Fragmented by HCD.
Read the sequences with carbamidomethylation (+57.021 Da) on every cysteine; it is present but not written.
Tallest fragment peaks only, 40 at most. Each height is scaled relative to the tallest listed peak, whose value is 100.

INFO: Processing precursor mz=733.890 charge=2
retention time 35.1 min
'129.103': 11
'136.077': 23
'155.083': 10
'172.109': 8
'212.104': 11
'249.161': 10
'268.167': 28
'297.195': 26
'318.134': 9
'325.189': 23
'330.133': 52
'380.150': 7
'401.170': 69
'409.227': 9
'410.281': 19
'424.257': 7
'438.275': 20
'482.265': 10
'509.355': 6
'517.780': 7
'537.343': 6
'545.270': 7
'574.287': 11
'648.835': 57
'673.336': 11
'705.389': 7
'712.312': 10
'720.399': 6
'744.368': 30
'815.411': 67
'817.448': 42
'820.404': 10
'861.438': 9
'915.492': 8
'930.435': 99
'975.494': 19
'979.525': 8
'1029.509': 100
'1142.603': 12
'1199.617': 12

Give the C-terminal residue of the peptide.
D, that is, aspartate.

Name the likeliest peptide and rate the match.
  LGPGLVDAAQARPSD | 99%

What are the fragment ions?
1029.509	y10
930.435	y9
815.411	y8
648.835	y13^2
744.368	y7
268.167	b3
297.195	a4
325.189	b4
438.275	b5
410.281	a5
1142.603	y11
1199.617	y12
673.336	y6
212.104	internal-GPG
155.083	internal-GP
482.265	internal-PGLVD
318.134	y3
545.270	y5
705.389	b8-H2O
537.343	b6

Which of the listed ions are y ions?
y3, y5, y6, y7, y8, y9, y10, y11, y12 and y13.

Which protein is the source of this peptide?
Amine oxidase [copper-containing] 3 (AOC3, Q16853), residues 79 to 93.

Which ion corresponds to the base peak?
It is y10 at m/z 1029.509: the last 10 residues (VDAAQARPSD), charge 1+.